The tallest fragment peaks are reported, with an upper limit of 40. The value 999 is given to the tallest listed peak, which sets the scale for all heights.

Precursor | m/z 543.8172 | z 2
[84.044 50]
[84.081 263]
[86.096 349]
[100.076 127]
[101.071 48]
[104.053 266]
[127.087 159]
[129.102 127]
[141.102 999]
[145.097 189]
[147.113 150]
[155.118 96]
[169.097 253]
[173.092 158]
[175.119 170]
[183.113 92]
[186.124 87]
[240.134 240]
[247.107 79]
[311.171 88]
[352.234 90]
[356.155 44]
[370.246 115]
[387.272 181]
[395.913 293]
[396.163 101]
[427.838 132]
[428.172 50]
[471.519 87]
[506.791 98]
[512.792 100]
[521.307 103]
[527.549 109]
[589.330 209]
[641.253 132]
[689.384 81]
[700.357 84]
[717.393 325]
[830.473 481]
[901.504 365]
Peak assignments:
m/z 175.119: y1+ +R
m/z 387.272: y3+ +IV
m/z 589.330: y5+ +SD
m/z 717.393: y6+ +Q
m/z 830.473: y7+ +I
m/z 901.504: y8+ +A
m/z 186.124: b1+ +(+57.02)-K
m/z 370.246: b3+ +AI
m/z 700.357: b6+ +QSD
m/z 240.134: b2-NH3+
m/z 352.234: b3-H2O+
m/z 84.044: imm. Q-NH3
m/z 84.081: imm. K-NH3
m/z 86.096: imm. L/I
m/z 101.071: imm. Q
Possible sequences:
#1 (+57.02)-KAIQSDIVR, 65%
#2 K(+57.02)AIQSDIVR, 25%
Precursor neutral mass: 1085.620 Da

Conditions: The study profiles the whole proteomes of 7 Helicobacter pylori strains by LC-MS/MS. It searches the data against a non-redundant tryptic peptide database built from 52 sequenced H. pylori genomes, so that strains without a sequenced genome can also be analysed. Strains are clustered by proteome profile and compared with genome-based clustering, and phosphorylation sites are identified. Sample details: organism: Helicobacter pylori. Proteolysis: trypsin.